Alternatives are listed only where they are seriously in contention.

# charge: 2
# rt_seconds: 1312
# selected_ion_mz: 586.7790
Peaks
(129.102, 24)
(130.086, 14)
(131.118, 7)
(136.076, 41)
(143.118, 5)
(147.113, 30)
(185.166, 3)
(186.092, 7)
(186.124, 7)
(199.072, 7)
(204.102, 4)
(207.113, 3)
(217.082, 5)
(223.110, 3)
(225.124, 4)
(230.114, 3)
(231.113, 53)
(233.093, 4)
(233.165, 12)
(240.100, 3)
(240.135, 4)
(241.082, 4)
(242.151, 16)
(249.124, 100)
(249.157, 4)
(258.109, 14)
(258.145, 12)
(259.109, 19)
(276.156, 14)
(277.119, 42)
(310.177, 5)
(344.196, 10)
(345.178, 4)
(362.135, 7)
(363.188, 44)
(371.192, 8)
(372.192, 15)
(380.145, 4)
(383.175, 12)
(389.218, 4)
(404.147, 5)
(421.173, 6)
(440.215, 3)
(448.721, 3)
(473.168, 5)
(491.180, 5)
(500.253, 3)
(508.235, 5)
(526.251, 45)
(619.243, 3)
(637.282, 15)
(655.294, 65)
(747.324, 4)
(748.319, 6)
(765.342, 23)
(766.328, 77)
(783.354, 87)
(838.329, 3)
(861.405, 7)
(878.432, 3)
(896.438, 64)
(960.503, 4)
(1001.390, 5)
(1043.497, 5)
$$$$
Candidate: EFIQEYSEK
Confidence in the match: almost certain
Molecular formula: C53H77N11O19
Stretches of unproven order: none
Peak labels: 129.10 (y(1)-H2O) | 130.09 (y(1)-NH3) | 136.08 (imm. Y) | 147.11 (y(1)) | 199.07 (int SE-H2O) | 217.08 (int SE) | 230.11 (int QE-CO) | 240.10 (int QE-H2O) | 242.15 (int IQ) | 249.12 (a(2)) | 258.11 (int QE) | 258.15 (y(2)-H2O) | 259.11 (b(2)-H2O) | 276.16 (y(2)) | 277.12 (b(2)) | 345.18 (y(3)-H2O) | 362.14 (int EYS-H2O) | 363.19 (y(3)) | 371.19 (int IQE) | 372.19 (b(3)-H2O) | 380.15 (int EYS) | 383.18 (y(6)-H2O 2+) | 389.22 (int FIQ) | 421.17 (int QEY) | 448.72 (y(7) 2+) | 500.25 (b(4)-H2O) | 526.25 (y(4)) | 637.28 (y(5)-H2O) | 655.29 (y(5)) | 765.34 (y(6)-H2O) | 766.33 (y(6)-NH3) | 783.35 (y(6)) | 878.43 (y(7)-H2O) | 896.44 (y(7)) | 1043.50 (y(8))

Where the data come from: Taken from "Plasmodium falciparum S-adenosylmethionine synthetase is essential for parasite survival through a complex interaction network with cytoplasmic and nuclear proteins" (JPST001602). Recorded for this sample: organism: Plasmodium falciparum; strain: NF54; extract: streptavidin pull-down of biotinylated proteins; method: nanoLC-MS/MS Orbitrap Exploris 480 DDA positive mode. Digest: trypsin. Frag. method: HCD.